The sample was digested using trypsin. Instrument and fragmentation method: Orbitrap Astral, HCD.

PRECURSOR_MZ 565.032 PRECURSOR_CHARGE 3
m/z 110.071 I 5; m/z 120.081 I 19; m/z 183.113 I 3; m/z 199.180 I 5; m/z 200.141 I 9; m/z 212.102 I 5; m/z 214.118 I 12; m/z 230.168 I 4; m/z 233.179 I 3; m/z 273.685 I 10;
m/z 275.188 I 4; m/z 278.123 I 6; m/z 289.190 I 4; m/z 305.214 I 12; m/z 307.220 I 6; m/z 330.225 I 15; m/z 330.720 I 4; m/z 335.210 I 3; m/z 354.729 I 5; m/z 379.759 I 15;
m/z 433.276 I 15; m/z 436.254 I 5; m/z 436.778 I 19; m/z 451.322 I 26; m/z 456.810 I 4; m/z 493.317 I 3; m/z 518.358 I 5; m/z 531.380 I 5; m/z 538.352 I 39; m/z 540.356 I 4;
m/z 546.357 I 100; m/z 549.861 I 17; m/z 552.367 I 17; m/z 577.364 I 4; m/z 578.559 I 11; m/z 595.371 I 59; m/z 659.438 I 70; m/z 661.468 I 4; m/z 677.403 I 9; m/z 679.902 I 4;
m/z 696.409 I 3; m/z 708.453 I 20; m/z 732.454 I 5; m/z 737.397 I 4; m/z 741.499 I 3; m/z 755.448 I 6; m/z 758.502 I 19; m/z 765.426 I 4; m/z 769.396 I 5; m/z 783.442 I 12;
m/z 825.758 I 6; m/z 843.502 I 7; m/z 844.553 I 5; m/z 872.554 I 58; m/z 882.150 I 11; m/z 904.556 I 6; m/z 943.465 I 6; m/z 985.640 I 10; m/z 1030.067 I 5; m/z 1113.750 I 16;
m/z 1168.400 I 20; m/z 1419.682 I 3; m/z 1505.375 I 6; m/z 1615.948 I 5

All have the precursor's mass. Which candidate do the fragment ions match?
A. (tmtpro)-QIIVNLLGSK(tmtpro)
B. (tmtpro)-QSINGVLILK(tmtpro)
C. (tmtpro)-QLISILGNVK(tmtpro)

Pick A, (tmtpro)-QIIVNLLGSK(tmtpro). Counting the matched b and y ions gives 11 for A, 2 for B and 4 for C.

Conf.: 99%
Assignments:
m/z 546.357: b2
m/z 659.438: b3
m/z 595.371: y3
m/z 872.554: b5
m/z 538.352: y2
m/z 451.322: y1
m/z 708.453: y4
m/z 758.502: b4
m/z 433.276: b1
m/z 214.118: VN internal
m/z 305.214: whole tag
m/z 985.640: b6
m/z 844.553: a5
m/z 354.729: y4(2+)
m/z 518.358: a2
m/z 577.364: y3-18
m/z 289.190: y3-18(2+)